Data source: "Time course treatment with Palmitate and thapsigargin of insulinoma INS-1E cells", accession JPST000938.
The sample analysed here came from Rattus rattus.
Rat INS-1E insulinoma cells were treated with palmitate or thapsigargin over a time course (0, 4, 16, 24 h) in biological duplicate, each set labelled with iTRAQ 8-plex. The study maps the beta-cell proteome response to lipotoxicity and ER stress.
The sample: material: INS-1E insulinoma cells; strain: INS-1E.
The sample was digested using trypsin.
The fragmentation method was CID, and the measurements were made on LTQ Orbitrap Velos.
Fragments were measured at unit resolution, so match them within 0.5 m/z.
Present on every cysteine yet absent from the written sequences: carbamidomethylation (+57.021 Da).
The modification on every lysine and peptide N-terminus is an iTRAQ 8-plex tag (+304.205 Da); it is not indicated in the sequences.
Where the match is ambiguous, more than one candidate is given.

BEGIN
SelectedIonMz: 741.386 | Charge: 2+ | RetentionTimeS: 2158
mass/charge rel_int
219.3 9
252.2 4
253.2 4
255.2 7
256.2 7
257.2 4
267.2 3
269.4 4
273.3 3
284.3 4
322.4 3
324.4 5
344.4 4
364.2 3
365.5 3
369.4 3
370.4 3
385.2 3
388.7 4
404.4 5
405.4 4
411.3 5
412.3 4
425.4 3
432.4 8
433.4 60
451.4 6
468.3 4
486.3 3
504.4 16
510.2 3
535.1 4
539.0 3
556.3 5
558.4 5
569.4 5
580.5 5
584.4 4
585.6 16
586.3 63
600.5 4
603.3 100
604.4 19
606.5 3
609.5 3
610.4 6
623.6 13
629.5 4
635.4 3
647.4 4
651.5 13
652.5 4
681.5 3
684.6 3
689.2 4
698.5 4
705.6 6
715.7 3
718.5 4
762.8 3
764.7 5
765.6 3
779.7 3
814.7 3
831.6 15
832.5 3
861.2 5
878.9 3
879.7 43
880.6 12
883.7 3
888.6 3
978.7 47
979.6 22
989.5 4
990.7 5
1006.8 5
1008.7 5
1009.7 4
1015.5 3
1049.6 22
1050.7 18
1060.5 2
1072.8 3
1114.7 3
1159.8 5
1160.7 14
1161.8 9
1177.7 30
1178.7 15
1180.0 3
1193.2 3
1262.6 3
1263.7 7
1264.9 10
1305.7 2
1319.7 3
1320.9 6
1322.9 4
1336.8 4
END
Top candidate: QAFLDQNADR
Match probability: 98%
Alternatives: none close
Molecular formula: C56[13C]7H100N19[15N]O21
Monoisotopic mass: 1480.7577 Da
Explained intensity: 55%
Bond coverage: 5 of 9
Source protein: Sacsin (Sacs, D4A1D3)
Protein positions: 4376-4385
Residues whose order the peaks leave open: Q6-R10
Assignments:
y5 603.3
y6 718.5
y7 831.6
y8 978.7
y9 1049.6
b1 433.4
b2 504.4
b3 651.5
b5 879.7
y2-NH3 273.3
y5-NH3 586.3
b2-H2O 486.3
b6-H2O 989.5
b6-NH3 990.7
a3 623.6
y5 M+1 604.4
b3 M+1 652.5
y7 M+1 832.5
b5 M+1 880.6
y8 M+1 979.6
y9 M+1 1050.7